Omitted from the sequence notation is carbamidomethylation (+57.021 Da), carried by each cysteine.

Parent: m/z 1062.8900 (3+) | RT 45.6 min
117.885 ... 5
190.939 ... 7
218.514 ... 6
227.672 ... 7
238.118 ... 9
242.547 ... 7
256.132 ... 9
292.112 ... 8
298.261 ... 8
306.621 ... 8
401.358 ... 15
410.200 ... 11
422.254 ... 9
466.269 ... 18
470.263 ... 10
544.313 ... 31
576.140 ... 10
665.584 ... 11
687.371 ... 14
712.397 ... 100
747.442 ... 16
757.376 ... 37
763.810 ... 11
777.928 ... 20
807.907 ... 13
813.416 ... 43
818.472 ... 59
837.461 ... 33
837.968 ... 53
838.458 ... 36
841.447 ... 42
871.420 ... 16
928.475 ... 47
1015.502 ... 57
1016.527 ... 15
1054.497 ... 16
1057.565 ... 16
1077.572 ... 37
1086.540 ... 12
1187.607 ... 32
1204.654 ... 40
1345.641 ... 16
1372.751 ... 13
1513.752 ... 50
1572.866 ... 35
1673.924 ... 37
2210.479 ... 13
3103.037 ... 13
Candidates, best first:
- APTPVPALAPTSTPASITPASATASSEPAPASAAK, 0.90
Modifications: none; Chemical formula: C139H228N36O49; Theoretical neutral mass: 3185.6456 Da; Matched intensity: 60%; Source protein: UV excision repair protein RAD23 homolog B (RAD23B, P54727); Protein positions: 110-144
Fragment ions:
238.118  int PAS-H2O
256.132  int PAS
466.269  b5
470.263  int PASIT
544.313  y6
712.397  y8
747.442  b8
757.376  y17²⁺
807.907  y18²⁺
818.472  b9
841.447  y9
928.475  y10
1015.502  y11
1086.540  y12
1187.607  y13
1204.654  b13
1345.641  y15
1372.751  b15
1513.752  y17
1572.866  b17
1673.924  b18

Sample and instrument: Organism(s): Homo sapiens. Fragmented by HCD.